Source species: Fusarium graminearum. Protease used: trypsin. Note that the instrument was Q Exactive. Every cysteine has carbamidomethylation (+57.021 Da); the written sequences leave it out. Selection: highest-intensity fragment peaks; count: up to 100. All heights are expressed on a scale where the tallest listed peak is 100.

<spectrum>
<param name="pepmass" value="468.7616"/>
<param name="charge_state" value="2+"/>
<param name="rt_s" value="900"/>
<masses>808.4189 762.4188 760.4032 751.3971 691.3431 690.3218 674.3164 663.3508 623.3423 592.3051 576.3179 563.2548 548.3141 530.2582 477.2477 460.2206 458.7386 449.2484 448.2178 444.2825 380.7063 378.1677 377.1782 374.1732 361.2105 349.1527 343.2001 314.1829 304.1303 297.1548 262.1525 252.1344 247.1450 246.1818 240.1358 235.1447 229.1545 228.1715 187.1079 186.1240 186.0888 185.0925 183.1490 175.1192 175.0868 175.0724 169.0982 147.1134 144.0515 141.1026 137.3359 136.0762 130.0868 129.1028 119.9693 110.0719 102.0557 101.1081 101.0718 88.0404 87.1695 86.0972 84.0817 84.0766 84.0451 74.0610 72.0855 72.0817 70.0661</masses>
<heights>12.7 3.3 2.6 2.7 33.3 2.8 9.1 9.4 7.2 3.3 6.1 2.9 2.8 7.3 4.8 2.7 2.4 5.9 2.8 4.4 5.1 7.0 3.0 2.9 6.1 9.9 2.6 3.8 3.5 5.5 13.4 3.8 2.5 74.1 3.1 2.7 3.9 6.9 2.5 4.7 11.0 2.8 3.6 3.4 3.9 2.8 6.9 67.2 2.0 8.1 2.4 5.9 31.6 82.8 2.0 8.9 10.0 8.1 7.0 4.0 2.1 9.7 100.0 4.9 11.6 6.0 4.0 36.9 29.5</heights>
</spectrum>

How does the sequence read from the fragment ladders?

With a charge of 2+, the precursor at m/z 468.7616 amounts to 935.509 Da as a neutral molecule.

y series from the C-terminal end, starting value H2O + H+ (19.018):
y1 147.1134: +128.0956 = K
y2 246.1818: +99.0684 = V
y3 361.2105: +115.0287 = D
y5 623.3423: +262.1318 = a gap that could be V + Y
y6 751.3971: +128.0548 = Q
y7 808.4189: +57.0218 = G
Last y -> MH+ (whole peptide): 128.10 = K

b ladder, read from the N-terminal end, beginning with a proton (1.007):
b2 186.1240: +185.1167 = a gap that could be G + K
b3 314.1829: +128.0589 = Q
b4 477.2477: +163.0648 = Y
b5 576.3179: +99.0702 = V
b6 691.3431: +115.0252 = D
The gap from the last b ion to the whole peptide (MH+, less water) is 227.16, which corresponds to a gap that could be K + V

This spectrum was matched to KGQYVDVK, which has a computed mass of 935.508 Da.

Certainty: 99%
Ions assigned: immonium K-NH3 84.0817, y1-H2O 129.1028, y2 246.1818, y1 147.1134, immonium V 72.0817, b6 691.3431, y1-NH3 130.0868, y7 808.4189, immonium Q-NH3 84.0451, internal GQ 186.0888, internal GQY 349.1527, a6 663.3508, b6-NH3 674.3164, a1 101.1081, y5 623.3423, internal YVD 378.1677, immonium Q 101.0718, b2-NH3 169.0982, y2-H2O 228.1715, y3 361.2105, b5 576.3179, immonium Y 136.0762, b3-NH3 297.1548, b4 477.2477, b2 186.1240, immonium D 88.0404, y2-NH3 229.1545, b3 314.1829, internal GQYV 448.2178, y6 751.3971, b4-NH3 460.2206, y3-H2O 343.2001